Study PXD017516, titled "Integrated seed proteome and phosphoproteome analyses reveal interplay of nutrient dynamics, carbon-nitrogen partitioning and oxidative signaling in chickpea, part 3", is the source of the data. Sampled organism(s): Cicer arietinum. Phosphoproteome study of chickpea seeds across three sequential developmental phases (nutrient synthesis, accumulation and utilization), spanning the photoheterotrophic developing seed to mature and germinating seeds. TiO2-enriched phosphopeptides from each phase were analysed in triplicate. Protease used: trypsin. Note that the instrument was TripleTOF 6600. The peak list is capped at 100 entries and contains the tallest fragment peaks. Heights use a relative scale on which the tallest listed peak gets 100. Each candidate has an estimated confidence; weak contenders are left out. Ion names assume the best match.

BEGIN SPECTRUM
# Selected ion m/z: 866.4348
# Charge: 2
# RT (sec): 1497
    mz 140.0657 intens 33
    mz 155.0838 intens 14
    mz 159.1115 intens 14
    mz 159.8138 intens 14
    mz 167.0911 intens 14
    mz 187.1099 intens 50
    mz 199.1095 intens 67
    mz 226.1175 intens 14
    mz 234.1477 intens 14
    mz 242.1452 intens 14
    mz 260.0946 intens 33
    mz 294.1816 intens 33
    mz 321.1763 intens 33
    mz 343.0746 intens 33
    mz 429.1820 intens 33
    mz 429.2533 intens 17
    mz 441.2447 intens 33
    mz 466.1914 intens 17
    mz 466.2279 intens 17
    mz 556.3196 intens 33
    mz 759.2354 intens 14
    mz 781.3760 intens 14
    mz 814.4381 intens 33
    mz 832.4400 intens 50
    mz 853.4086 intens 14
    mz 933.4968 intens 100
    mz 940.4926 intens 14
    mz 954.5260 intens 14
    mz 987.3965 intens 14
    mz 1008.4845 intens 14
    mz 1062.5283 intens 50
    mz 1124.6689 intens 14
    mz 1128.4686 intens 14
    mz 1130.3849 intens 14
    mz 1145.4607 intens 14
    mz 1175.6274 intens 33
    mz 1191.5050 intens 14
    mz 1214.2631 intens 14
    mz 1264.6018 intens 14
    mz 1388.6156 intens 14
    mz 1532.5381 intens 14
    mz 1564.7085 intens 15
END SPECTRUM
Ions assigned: {"234.15": "y2 +SK", "321.18": "y3 +S", "832.44": "y8", "933.50": "y9 +T", "1062.53": "y10 +E", "1175.63": "y11 +I", "187.11": "b2 +VS", "814.44": "y8-H2O", "226.12": "b3-H2O", "781.38": "b8-H2O", "159.11": "a2"}
Peptide call: VSGDPTIETPTVDVSSK
ID confidence: 90%
Molecular formula: C73H122N18O30
Theoretical neutral mass: 1730.8574 Da
Mass error: -1.4 ppm
Explained intensity: 39%
Bonds covered: 7 of 16
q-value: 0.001
From protein: UDP-glucuronate decarboxylase (LOC101500026, A0A1S2YKS4)
Location: 309-325
Organism: Cicer arietinum